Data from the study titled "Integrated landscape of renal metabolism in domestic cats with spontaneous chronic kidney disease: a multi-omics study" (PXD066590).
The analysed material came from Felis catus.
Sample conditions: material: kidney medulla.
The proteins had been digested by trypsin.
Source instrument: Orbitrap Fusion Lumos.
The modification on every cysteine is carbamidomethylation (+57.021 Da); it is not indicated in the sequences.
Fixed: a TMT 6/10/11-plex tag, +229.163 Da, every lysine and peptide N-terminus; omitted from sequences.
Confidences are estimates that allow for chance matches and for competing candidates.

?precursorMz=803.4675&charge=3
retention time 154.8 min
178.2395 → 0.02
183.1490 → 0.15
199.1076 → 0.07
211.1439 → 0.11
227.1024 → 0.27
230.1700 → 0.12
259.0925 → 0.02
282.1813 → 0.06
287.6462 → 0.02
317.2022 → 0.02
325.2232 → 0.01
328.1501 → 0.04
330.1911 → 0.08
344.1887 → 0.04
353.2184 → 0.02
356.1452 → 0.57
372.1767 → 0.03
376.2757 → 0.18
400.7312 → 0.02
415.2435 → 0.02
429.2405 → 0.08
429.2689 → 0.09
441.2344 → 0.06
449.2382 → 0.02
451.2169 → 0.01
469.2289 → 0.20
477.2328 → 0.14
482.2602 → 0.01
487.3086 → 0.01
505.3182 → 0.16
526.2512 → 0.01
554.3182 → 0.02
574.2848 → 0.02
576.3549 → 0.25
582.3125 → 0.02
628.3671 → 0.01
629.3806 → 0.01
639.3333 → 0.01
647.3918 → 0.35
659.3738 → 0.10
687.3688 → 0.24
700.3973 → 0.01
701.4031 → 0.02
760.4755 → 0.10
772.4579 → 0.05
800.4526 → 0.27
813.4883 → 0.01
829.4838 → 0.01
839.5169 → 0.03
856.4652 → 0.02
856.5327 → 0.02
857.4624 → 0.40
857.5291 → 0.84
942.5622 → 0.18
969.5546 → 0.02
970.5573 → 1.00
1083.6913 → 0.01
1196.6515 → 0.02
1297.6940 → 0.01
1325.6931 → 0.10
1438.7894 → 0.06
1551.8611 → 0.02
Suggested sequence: SCPIIGIPEELIPLAAEK
Est. probability: 99%
Competing matches: none found
Elemental formula: C104[13C]8H188N22[15N]2O31S | Bond coverage: 15 of 17 | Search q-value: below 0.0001 | Precursor neutral mass: 2407.381 Da
What each peak is: y1 +K (376.2757) | y2 +E (505.3182) | y3 +A (576.3549) | y4 +A (647.3918) | y5 +L (760.4755) | y6 +P (857.5291) | y6++ (429.2689) | y8 +LI (1083.6913) | b1 +S (317.2022) | b2 +C (477.2328) | b3 +P (574.2848) | b4 +I (687.3688) | b5 +I (800.4526) | b7 +GI (970.5573) | b9 +PE (1196.6515) | b10 +E (1325.6931) | b11 +L (1438.7894) | b12 +I (1551.8611) | y2-H2O (487.3086) | y4-H2O (629.3806) | y6-H2O (839.5169) | a2 (449.2382) | a4 (659.3738) | a5 (772.4579) | a7 (942.5622) | a10 (1297.6940) | internal-PI-CO (183.1490) | internal-PE-CO (199.1076) | internal-PI (211.1439) | internal-PE (227.1024) | internal-EE (259.0925) | internal-PLA (282.1813) | internal-PLAA (353.2184) | internal-PEE (356.1452) | internal-EEL (372.1767) | internal-IPEE (469.2289) | internal-PLAAE (482.2602) | internal-PEELI (582.3125) | cleaved tag (230.1700)